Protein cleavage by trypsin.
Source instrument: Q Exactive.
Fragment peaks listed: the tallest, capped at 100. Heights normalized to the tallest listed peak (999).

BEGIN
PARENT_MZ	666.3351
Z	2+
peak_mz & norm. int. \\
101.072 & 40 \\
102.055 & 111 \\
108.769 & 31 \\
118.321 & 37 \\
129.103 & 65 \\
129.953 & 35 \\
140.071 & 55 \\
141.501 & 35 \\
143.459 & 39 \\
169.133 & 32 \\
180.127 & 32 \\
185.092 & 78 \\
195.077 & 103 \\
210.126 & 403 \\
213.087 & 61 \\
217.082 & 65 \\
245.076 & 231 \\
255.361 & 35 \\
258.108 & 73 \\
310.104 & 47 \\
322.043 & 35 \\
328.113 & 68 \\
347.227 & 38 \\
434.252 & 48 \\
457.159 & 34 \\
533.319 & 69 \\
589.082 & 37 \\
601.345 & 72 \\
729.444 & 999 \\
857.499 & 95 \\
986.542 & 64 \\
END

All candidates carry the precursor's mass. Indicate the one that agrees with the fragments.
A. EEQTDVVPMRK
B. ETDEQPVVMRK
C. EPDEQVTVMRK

B, sequence ETDEQPVVMRK. Matching b and y ions: 2 for A, 5 for B and 2 for C.

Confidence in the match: 0.99
Explained peaks:
* 101.072 = imm Q
* 102.055 = a1
* 129.103 = y1-H2O
* 213.087 = b2-H2O
* 217.082 = internal TD
* 245.076 = internal DE
* 258.108 = internal EQ
* 328.113 = b3-H2O
* 434.252 = y3
* 457.159 = b4-H2O
* 533.319 = y4
* 729.444 = y6
* 857.499 = y7
* 986.542 = y8